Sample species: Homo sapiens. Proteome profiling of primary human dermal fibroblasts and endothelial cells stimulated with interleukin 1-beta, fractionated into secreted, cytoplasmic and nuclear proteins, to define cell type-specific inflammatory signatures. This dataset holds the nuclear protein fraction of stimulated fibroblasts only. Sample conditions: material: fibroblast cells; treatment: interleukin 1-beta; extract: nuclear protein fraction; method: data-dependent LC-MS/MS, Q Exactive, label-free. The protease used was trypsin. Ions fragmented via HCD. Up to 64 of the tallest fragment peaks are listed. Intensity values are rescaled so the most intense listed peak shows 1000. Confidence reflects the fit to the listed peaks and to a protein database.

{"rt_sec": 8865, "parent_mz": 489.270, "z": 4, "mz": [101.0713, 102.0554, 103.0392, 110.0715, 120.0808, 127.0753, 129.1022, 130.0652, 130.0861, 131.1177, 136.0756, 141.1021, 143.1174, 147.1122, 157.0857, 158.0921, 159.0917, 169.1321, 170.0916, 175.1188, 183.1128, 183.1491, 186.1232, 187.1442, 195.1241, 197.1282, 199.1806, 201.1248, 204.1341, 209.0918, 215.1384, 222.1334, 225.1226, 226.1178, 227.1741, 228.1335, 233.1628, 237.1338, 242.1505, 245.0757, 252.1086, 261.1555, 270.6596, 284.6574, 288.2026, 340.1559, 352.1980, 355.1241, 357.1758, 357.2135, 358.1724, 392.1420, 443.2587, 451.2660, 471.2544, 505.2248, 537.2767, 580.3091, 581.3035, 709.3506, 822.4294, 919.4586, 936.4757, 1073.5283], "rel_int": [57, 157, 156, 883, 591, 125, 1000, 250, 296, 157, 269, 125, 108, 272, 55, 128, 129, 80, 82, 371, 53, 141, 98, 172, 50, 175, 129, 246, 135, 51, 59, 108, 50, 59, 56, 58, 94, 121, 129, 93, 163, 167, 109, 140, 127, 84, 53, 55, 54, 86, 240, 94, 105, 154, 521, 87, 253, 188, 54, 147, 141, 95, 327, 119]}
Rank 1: GGKDIPVTIHNLEEYLR - 0.90
Modified residues: none
Share of listed intensity explained: 42%
Bonds covered: 11 of 16
Protein match: E3 ubiquitin-protein ligase TRIP12 (TRIP12, Q14669)
Taxon: Homo sapiens
Precursor neutral mass: 1953.051 Da
Ions assigned: [(175.12, "y1"), (288.20, "y2"), (451.27, "y3"), (580.31, "y4"), (709.35, "y5"), (822.43, "y6"), (936.48, "y7"), (1073.53, "y8"), (537.28, "y8++"), (358.17, "b4"), (471.25, "b5"), (284.66, "b6++"), (158.09, "y1-NH3"), (919.46, "y7-NH3"), (226.12, "b3-NH3"), (443.26, "a5"), (352.20, "int TIH"), (357.18, "int NLE"), (357.21, "int KDI"), (102.06, "imm E"), (110.07, "imm H"), (136.08, "imm Y")]